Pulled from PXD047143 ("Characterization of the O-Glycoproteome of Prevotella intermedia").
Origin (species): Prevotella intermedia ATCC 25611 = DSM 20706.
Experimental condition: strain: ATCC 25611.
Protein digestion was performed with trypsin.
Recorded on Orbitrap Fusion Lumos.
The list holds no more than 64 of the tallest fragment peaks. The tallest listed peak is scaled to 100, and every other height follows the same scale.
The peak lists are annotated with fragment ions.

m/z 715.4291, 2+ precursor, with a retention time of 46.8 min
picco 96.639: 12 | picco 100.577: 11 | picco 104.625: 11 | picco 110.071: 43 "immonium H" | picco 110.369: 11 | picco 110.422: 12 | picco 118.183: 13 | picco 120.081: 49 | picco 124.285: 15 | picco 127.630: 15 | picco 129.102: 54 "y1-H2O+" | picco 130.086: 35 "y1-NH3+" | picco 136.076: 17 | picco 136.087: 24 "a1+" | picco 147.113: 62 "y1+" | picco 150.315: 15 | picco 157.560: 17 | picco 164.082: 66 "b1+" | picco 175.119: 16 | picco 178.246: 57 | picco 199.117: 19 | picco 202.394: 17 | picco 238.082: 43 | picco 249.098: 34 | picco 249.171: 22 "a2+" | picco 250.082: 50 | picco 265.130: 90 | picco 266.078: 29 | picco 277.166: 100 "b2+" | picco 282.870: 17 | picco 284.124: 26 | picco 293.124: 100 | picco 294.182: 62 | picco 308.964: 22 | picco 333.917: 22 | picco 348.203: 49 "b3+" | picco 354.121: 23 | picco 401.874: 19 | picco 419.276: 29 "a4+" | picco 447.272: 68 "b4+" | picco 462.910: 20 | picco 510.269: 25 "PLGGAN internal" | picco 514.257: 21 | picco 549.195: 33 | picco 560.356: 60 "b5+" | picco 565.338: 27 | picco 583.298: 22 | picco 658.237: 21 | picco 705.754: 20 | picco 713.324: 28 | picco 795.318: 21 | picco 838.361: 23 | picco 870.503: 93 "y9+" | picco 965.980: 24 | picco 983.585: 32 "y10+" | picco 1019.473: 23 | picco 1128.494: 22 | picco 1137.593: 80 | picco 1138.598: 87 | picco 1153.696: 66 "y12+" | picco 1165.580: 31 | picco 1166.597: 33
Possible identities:
#1 (+26)-HLAVLPLGGANITK [0.40]